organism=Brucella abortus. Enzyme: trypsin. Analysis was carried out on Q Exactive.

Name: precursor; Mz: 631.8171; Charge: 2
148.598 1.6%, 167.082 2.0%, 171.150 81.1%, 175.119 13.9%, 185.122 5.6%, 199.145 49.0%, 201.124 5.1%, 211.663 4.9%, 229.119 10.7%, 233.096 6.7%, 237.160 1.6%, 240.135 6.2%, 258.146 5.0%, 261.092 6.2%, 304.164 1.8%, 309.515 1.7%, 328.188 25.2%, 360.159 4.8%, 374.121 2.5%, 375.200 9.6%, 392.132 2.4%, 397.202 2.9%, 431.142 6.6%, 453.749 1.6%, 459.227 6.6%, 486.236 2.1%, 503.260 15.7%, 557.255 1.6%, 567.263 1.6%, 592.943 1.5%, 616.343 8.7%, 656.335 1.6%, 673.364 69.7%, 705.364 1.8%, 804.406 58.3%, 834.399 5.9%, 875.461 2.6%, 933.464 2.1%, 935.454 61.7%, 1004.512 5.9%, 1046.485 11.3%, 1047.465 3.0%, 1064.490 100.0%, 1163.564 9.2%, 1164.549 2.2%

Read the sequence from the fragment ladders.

The 2+ precursor at m/z 631.8171 corresponds to a neutral mass of 1261.620 Da.

Starting from water plus a proton (19.018), the y series reads from the C-terminus:
y1 175.119: +156.101 = R
y2 304.164: +129.045 = E
y3 375.200: +71.036 = A
y4 503.260: +128.060 = Q
y5 616.343: +113.083 = L/I
y6 673.364: +57.021 = G
y7 804.406: +131.042 = M
y8 935.454: +131.048 = M
y9 1064.490: +129.036 = E
y10 1163.564: +99.074 = V
What remains between the final y ion and the whole peptide (MH+)? 99.06 = V

b series read N-terminus first; origin at a proton (1.007):
b2 199.145: +198.138 = possibly V + V
b3 328.188: +129.043 = E
b4 459.227: +131.039 = M

Assigned peptide VVEMMGLQAER, theoretical mass 1261.616 Da. The ladders do not distinguish L from I.

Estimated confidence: 99%
Fragment matches:
* 1064.490 = y9
* 171.150 = a2
* 673.364 = y6
* 935.454 = y8
* 804.406 = y7
* 199.145 = b2
* 328.188 = b3
* 503.260 = y4
* 175.119 = y1
* 1046.485 = y9-H2O
* 229.119 = VE internal
* 375.200 = y3
* 1163.564 = y10
* 616.343 = y5
* 233.096 = EM-CO internal
* 459.227 = b4
* 261.092 = EM internal
* 201.124 = VE-CO internal
* 360.159 = VEM internal
* 1047.465 = y9-NH3
* 374.121 = EMM-H2O internal
* 392.132 = EMM internal
* 486.236 = y4-NH3
* 304.164 = y2
* 656.335 = y6-NH3